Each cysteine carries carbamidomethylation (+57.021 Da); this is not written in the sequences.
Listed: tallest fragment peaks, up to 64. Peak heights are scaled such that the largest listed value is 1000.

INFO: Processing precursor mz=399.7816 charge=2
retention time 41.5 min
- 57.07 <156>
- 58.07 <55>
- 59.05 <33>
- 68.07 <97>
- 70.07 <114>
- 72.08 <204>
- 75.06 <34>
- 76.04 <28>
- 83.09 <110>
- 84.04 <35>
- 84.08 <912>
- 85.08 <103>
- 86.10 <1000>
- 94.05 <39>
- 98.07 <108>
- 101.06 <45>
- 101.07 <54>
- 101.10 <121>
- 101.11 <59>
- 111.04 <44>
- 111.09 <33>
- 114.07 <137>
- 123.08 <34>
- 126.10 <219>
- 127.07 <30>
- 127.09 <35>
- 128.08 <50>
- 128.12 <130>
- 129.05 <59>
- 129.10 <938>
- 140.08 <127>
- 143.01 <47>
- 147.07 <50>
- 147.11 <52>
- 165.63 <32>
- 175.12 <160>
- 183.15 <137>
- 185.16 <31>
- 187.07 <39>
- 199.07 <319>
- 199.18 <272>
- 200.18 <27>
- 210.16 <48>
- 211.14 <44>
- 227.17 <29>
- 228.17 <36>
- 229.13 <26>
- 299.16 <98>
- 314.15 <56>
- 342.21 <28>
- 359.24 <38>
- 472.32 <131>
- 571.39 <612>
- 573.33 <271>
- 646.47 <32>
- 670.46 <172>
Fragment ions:
m/z 175.12: y1
m/z 359.24: y3
m/z 472.32: y4
m/z 571.39: y5
m/z 670.46: y6
m/z 228.17: b2
m/z 229.13: y2-NH3
m/z 342.21: y3-NH3
m/z 210.16: b2-H2O
m/z 211.14: b2-NH3
m/z 101.11: a1
m/z 200.18: a2
m/z 72.08: immonium V
m/z 84.08: immonium K-NH3
m/z 86.10: immonium L/I
Possible sequences: {"KVVILAR": 0.99}
Modifications: none
Elemental formula: C37H71N11O8
Calculated monoisotopic mass: 797.5487 Da
Precursor error: -0.1 ppm
Intensity explained: 44%
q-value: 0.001
From protein: Homoserine dehydrogenase (CHLRE_02g109550v5, A0A2K3E2W1)
Precursor neutral mass: 797.549 Da
Order not fixed by the main ion series: L5-A6

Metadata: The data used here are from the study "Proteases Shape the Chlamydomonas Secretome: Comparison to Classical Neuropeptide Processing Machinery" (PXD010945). The sample under study is from Chlamydomonas reinhardtii. Recorded for this sample: material: soluble secretome of mating gametes; extract: SDS-PAGE gel slice, tryptic digest. Protease used: trypsin. Instrument of acquisition: Orbitrap Fusion.